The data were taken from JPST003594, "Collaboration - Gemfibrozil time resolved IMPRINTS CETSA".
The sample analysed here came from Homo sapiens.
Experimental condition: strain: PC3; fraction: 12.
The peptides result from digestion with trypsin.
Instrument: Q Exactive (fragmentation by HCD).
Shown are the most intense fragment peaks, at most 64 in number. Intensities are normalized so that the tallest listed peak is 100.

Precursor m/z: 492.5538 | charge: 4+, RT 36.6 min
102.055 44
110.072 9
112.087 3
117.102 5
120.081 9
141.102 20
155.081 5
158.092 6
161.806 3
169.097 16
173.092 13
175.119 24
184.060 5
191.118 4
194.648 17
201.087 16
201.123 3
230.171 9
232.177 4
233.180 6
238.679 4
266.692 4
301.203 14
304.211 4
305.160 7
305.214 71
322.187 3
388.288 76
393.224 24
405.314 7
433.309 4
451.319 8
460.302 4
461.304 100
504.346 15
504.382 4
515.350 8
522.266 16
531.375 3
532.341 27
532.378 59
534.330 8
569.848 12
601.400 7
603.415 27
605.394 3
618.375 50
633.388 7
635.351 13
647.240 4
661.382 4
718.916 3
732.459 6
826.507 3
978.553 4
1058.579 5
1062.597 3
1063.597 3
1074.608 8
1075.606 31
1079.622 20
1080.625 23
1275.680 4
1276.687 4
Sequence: VK[+304.2071]AEPAK[+304.2071]IEAFR
Certainty: very high
Could also be: none
PTMs: a TMTpro tag on K2 and a TMTpro tag on K7
Calculated mass: 1966.1861 Da
Error: +0.0 ppm
Explained intensity: 44%
Cleavages seen: 10 of 11
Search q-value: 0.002
Measured neutral mass: 1966.186 Da
Stretches of unproven order: V1-K2
What each peak is: 102.055 imm. E, 112.087 imm. R-17, 120.081 imm. F, 158.092 y1-17, 175.119 y1, 266.692 b2^2, 305.160 y2-17, 305.214 tag ion, 322.187 y2, 393.224 y3, 504.382 a2, 515.350 b2-17, 522.266 y4, 532.378 b2, 534.330 y6^2, 569.848 y7^2, 601.400 internal PAK[+304.2071], 603.415 b3, 618.375 y8^2, 633.388 internal K[+304.2071]AE, 635.351 y5, 732.459 b4